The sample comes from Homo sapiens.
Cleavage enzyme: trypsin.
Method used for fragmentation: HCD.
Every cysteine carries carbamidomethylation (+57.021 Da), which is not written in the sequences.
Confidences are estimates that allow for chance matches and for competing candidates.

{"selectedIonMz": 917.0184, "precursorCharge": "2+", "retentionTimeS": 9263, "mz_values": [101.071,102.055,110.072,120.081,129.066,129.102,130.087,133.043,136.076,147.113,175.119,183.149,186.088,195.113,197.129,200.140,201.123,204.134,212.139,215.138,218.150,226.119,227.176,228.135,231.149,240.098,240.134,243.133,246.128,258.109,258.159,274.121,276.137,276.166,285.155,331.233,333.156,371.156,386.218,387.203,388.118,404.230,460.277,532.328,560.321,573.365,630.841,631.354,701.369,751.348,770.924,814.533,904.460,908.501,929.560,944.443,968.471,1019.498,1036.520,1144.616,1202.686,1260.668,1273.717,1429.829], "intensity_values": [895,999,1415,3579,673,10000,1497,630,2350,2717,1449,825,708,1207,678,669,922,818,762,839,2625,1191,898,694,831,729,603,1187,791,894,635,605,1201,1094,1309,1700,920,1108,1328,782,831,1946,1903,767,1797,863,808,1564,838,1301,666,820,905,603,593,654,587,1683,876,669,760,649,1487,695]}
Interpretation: KFQGVACLDKLIELAK (99%)
PTMs: only the fixed ones | Chemical formula: C83H141N21O23S | Theoretical neutral mass: 1832.0230 Da | Share of listed intensity explained: 71% | Bonds covered: 11 of 15 | Organism: Homo sapiens
Labelled peaks: 101.071 (Q immonium) | 102.055 (E immonium) | 120.081 (F immonium) | 129.102 (y1-18) | 130.087 (y1-17) | 133.043 (C(cam) immonium) | 147.113 (y1) | 186.088 (int(QG)) | 200.140 (y2-18) | 201.123 (y2-17) | 215.138 (int(IE-28)) | 218.150 (y2) | 227.176 (int(LI)) | 228.135 (int(GVA)) | 243.133 (int(IE)) | 246.128 (int(CL-28)) | 258.159 (b2-18) | 274.121 (int(CL)) | 276.166 (b2) | 285.155 (int(QGV)) | 331.233 (y3) | 333.156 (int(FQG)) | 386.218 (b3-18) | 387.203 (b3-17) | 404.230 (b3) | 460.277 (y4) | 560.321 (b5) | 573.365 (y5) | 630.841 (b11^2) | 631.354 (b6) | 770.924 (y14-17^2) | 814.533 (y7) | 904.460 (b8) | 908.501 (prec-17^2) | 929.560 (y8) | 1019.498 (b9) | 1202.686 (y10) | 1260.668 (b11) | 1273.717 (y11) | 1429.829 (y13)